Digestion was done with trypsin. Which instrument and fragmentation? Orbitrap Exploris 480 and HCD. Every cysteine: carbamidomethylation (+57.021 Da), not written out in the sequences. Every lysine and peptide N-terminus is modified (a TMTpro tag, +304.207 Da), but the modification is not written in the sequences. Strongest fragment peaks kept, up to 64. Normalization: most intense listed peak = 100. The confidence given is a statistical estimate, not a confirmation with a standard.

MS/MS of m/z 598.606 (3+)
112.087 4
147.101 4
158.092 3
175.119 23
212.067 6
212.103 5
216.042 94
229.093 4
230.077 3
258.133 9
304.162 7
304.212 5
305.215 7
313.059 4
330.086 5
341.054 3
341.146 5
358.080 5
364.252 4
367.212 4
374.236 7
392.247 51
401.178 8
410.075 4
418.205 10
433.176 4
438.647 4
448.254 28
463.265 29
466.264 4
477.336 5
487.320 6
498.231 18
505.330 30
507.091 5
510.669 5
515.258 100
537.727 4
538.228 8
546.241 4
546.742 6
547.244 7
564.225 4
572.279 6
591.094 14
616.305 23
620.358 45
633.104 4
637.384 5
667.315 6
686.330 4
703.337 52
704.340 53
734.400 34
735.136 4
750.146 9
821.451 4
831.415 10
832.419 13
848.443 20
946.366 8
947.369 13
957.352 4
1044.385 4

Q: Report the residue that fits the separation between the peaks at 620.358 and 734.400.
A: Gap: 114.042 | Match: asparagine (N) | Residue mass: 114.043

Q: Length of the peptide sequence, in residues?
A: The peptide has 12 residues.

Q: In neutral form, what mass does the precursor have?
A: Mass (neutral) 1792.796 Da, computed as (m/z − 1.00728) × 3.

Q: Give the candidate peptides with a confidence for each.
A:
1. SLDNNY(+79.97)STPNER: 0.99

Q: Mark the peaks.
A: 515.258 [y_4]; 216.042 [imm. Y(ph)]; 703.337 [y_6]; 392.247 [b_1]; 620.358 [b_3]; 734.400 [b_4]; 505.330 [b_2]; 616.305 [y_5]; 175.119 [y_1]; 848.443 [b_5]; 498.231 [y_4-NH3]; 418.205 [y_3]; 831.415 [b_5-NH3]; 258.133 [y_4²⁺]; 946.366 [y_7]; 401.178 [y_3-NH3]; 304.162 [y_2]; 305.215 [tag ion]; 487.320 [b_2-H2O]; 477.336 [a_2]; 341.146 [internal-PNE]; 212.103 [internal-PN]; 358.080 [internal-NY(+79.97)]; 330.086 [internal-NY(+79.97)-CO]; 229.093 [internal-NN]; 364.252 [a_1]; 112.087 [imm. R-NH3]; 230.077 [internal-DN]; 158.092 [y_1-NH3]

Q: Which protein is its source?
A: Catenin delta-1 (CTNND1, O60716), residues 899 to 910.

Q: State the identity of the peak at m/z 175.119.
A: The m/z 175.119 peak is y_1, meaning the last residue (R), charge 1+.